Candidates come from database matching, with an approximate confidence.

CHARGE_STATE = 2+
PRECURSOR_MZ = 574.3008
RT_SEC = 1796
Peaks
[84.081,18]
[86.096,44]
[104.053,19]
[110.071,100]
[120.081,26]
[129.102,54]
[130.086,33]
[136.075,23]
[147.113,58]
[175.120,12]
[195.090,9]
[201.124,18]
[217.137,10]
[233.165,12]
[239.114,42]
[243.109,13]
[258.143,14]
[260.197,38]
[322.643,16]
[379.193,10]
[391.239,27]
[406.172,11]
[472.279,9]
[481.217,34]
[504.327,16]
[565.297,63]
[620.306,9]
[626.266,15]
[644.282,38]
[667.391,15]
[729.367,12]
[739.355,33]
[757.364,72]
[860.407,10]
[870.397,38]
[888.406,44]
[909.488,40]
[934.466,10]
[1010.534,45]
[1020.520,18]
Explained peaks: 147.113 is y1 | 260.197 is y2 | 391.239 is y3 | 504.327 is y4 | 667.391 is y5 | 909.488 is y7 | 1010.534 is y8 | 239.114 is b2 | 481.217 is b4 | 644.282 is b5 | 322.643 is b5^2 | 757.364 is b6 | 888.406 is b7 | 129.102 is y1-18 | 130.086 is y1-17 | 626.266 is b5-18 | 739.355 is b6-18 | 870.397 is b7-18 | 729.367 is a6 | 860.407 is a7 | 565.297 is prec-18^2 | 243.109 is internal NQ | 406.172 is internal NQY | 84.081 is imm. K-17 | 86.096 is imm. L/I | 104.053 is imm. M | 110.071 is imm. H | 136.075 is imm. Y
Best candidate: HTNQYLMLK
Match confidence: 0.99
Lower-ranked matches: none close
Formula: C51H82N14O14S
Calculated monoisotopic mass: 1146.5856 Da
Precursor mass error: +1.3 ppm
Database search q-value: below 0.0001
Protein match: glutamine--fructose-6-phosphate transaminase (isomerizing) (TGME49_231350, S8F2U3)
Organism: Toxoplasma gondii
Neutral mass: 1146.587 Da

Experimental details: This one is from Toxoplasma gondii ME49. Experimental condition: strain: ME49; extract: in-gel tryptic digest. Proteolysis: trypsin. Run on Orbitrap Eclipse.